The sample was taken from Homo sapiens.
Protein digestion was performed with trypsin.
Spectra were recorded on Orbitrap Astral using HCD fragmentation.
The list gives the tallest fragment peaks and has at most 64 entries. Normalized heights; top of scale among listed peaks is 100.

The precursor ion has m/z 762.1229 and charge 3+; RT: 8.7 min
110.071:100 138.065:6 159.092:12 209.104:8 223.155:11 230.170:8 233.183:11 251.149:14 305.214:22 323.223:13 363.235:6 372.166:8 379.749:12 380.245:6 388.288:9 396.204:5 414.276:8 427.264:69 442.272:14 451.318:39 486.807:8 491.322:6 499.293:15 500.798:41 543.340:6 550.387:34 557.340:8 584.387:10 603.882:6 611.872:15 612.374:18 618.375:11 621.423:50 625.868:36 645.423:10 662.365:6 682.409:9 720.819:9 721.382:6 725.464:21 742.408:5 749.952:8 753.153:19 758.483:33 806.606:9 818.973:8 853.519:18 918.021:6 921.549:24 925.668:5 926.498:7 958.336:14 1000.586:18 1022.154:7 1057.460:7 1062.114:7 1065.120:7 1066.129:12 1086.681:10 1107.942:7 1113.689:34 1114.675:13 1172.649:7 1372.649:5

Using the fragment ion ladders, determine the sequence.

Neutral precursor mass: 2283.347 Da, from m/z 762.1229 at charge 3+.

y series from the C-terminal end, starting value H2O + H+ (19.018):
y1 451.318: +432.300 = K(+304.21)
y2 550.387: +99.069 = V
y3 621.423: +71.036 = A
y4 758.483: +137.060 = H
y5 921.549: +163.066 = Y
Remaining mass between the last y ion and MH+: 1362.81 = an unresolved gap

b series, N-terminal residue first, counted from a proton (1.007):
b1 442.272: +441.265 = H with the terminal +304.21
b2 499.293: +57.021 = G
b3 612.374: +113.081 = L/I
b4 725.464: +113.090 = L/I
b5 853.519: +128.055 = Q
b6 1000.586: +147.067 = F

Joining the ladders at b 1000.586 and y 921.549: 363.23 = an unresolved gap

These singly charged ions give only part of the sequence: (+304.21)-HGLLQF{363.23}YHAVK(+304.21). L stands for leucine or isoleucine, which have the same mass.

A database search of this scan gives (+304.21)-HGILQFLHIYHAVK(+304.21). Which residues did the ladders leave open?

LHI accounts for the 363.23 gap (calc. 363.227).
Whole peptide: calculated 2283.350 Da, measured 2283.347.

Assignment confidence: confident, 99%
Peaks accounted for: 110.071: immonium H, 427.264: b(5)²⁺, 621.423: y(3), 500.798: b(6)²⁺, 451.318: y(1), 625.868: b(8)²⁺, 550.387: y(2), 758.483: y(4), 921.549: y(5), 305.214: whole tag, 725.464: b(4), 612.374: b(3), 1000.586: b(6), 853.519: b(5), 499.293: b(2), 251.149: internal LH, 442.272: b(1), 379.749: y(4)²⁺, 223.155: internal LH-CO, 584.387: a(3), 682.409: b(9)²⁺, 557.340: b(7)²⁺, 209.104: internal HA, 414.276: a(1), 372.166: internal YHA, 363.235: b(4)²⁺